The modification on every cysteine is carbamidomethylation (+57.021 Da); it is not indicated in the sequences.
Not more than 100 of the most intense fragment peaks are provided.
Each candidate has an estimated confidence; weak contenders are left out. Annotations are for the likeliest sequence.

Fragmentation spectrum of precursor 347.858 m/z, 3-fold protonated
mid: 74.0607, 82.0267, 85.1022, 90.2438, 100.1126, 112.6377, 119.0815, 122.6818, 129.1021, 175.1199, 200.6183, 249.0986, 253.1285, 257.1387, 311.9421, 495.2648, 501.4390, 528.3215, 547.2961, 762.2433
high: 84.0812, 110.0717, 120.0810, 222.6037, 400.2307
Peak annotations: {"175.1199": "y1", "400.2307": "y3", "200.6183": "y3++", "547.2961": "y4", "495.2648": "b4", "74.0607": "imm. T", "84.0812": "imm. K-NH3", "110.0717": "imm. H", "120.0810": "imm. F"}
Candidates, best first:
* KTQHFPQR - 90%
Chemical formula: C46H72N16O12 | Monoisotopic mass: 1040.5516 Da | Matched intensity: 68% | Bond coverage: 3 of 7 | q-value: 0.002

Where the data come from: Source organism: Verticillium dahliae JR2. Sample details: strain: JR2; material: mycelium; medium: simulated xylem medium; time: 2 days; extract: GFP pull-down eluate. The peptides result from digestion with trypsin. MS used: Q Exactive HF. These are deconvoluted peaks, so an ion of higher charge, the precursor included, can appear at its 1+ m/z.